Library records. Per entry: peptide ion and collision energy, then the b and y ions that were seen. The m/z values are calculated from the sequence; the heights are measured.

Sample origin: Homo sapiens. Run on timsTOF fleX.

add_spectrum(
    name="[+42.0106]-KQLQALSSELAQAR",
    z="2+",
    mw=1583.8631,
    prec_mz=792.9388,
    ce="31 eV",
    mz=[412.255, 540.314, 774.410, 811.467, 1045.564, 1173.622],
    RelativeIntensity=[79, 75, 71, 100, 66, 51],
    ann=["b3", "b4", "y7", "b7", "y10", "y11"]
)

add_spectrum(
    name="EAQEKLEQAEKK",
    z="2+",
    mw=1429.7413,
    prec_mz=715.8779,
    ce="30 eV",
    mz=[603.346, 699.367, 732.389, 956.468, 973.568, 1102.610, 1156.548, 1284.643],
    RelativeIntensity=[48, 47, 61, 85, 52, 73, 100, 12],
    ann=["y5", "b6", "y6", "b8", "y8", "y9", "b10", "b11"]
)

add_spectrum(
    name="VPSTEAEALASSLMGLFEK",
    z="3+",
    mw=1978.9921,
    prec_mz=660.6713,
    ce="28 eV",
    mz=[276.155, 385.208, 419.231, 423.224, 462.747, 514.251, 536.308, 541.781, 585.288, 593.329, 714.330, 724.370, 785.368, 837.454, 898.452, 924.486, 969.489, 1011.518, 1056.521, 1082.555, 1143.553, 1195.639],
    RelativeIntensity=[38, 46, 28, 72, 100, 38, 56, 43, 27, 58, 41, 72, 72, 43, 35, 46, 15, 39, 26, 35, 6, 27],
    ann=["y2", "b4", "y7(2+)", "y3", "y8(2+)", "b5", "y4", "y10(2+)", "b6", "y5", "b7", "y6", "b8", "y7", "b9", "y8", "b10", "y9", "b11", "y10", "b12", "y11"]
)

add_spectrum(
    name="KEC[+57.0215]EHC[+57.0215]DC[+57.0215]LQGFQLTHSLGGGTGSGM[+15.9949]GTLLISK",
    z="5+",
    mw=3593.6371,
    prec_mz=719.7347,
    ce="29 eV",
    mz=[347.229, 468.265, 573.397, 616.728, 674.445, 684.277, 731.466, 935.523, 1179.507],
    RelativeIntensity=[27, 45, 33, 100, 47, 40, 70, 40, 31],
    ann=["y3", "y9(2+)", "y5", "b9(2+)", "y6", "b5", "y7", "y9", "b20(2+)"]
)